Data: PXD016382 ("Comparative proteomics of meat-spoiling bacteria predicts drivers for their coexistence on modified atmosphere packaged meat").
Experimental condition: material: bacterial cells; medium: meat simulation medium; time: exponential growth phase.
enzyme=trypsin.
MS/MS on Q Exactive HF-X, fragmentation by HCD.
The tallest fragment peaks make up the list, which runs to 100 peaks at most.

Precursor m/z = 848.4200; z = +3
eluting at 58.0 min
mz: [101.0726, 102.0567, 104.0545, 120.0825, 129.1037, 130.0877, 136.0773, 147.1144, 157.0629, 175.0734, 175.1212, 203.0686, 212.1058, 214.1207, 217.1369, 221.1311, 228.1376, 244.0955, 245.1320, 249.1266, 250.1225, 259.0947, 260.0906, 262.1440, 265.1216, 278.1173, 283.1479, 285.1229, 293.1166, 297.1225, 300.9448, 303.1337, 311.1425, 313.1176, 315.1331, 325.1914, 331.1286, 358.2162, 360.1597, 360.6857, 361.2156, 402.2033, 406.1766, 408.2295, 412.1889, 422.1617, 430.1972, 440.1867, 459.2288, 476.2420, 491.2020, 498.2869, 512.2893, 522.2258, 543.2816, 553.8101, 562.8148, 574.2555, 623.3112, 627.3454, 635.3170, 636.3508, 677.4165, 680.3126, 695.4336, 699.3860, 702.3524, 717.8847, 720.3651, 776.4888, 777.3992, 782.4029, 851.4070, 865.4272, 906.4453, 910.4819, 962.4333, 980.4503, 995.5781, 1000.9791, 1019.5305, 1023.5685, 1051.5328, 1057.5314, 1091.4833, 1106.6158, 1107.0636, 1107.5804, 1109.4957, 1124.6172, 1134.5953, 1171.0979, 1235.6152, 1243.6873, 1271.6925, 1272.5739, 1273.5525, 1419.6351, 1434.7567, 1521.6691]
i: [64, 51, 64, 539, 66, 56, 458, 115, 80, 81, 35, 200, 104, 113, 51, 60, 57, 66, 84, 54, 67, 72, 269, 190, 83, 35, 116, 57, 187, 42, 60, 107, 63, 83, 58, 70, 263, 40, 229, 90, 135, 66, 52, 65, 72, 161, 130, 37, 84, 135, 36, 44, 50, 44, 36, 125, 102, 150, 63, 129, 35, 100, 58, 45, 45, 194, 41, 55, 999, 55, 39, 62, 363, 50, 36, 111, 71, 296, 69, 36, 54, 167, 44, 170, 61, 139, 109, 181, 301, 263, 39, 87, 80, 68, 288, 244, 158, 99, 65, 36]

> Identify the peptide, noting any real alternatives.
SDGAVLRPNITFYEEMPFDVDK (prob. 0.99)

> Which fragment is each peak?
* 102.0567 = immonium E
* 104.0545 = immonium M
* 120.0825 = immonium F
* 129.1037 = y1-H2O
* 130.0877 = y1-NH3
* 136.0773 = immonium Y
* 147.1144 = y1
* 175.0734 = a2
* 203.0686 = b2
* 212.1058 = int. PN
* 217.1369 = int. PF-CO
* 221.1311 = int. TF-CO
* 228.1376 = int. NI
* 245.1320 = int. PF
* 249.1266 = int. TF
* 259.0947 = int. EE
* 260.0906 = b3
* 262.1440 = y2
* 265.1216 = int. YE-CO
* 283.1479 = int. FY-CO
* 293.1166 = int. YE
* 303.1337 = a4
* 311.1425 = int. FY
* 313.1176 = b4-H2O
* 325.1914 = int. PNI
* 331.1286 = b4
* 360.1597 = int. PFD
* 360.6857 = y6^2
* 361.2156 = y3
* 402.2033 = a5
* 412.1889 = b5-H2O
* 422.1617 = int. YEE
* 430.1972 = b5
* 440.1867 = int. FYE
* 459.2288 = int. PFDV
* 476.2420 = y4
* 491.2020 = int. MPFD
* 512.2893 = b10^2
* 543.2816 = b6
* 553.8101 = b11-H2O^2
* 562.8148 = b11^2
* 574.2555 = int. PFDVD
* 623.3112 = y5
* 627.3454 = b12-H2O^2
* 636.3508 = b12^2
* 699.3860 = b7
* 702.3524 = y6-H2O
* 717.8847 = b13^2
* 720.3651 = y6
* 782.4029 = b14^2
* 851.4070 = y7
* 910.4819 = b9
* 962.4333 = y8-H2O
* 980.4503 = y8
* 995.5781 = a10
* 1000.9791 = y16^2
* 1023.5685 = b10
* 1057.5314 = y17^2
* 1091.4833 = y9-H2O
* 1106.6158 = b11-H2O
* 1107.0636 = y18^2
* 1107.5804 = b11-NH3
* 1109.4957 = y9
* 1124.6172 = b11
* 1171.0979 = y20^2
* 1243.6873 = a12
* 1271.6925 = b12
* 1272.5739 = y10
* 1419.6351 = y11
* 1434.7567 = b13
Probably mixed in: ENAFSELESQMGNLK (2+, m/z 848.91): b2 244.0955, b3 315.1331, y7 777.3992, y8 906.4453, y9 1019.5305, y11 1235.6152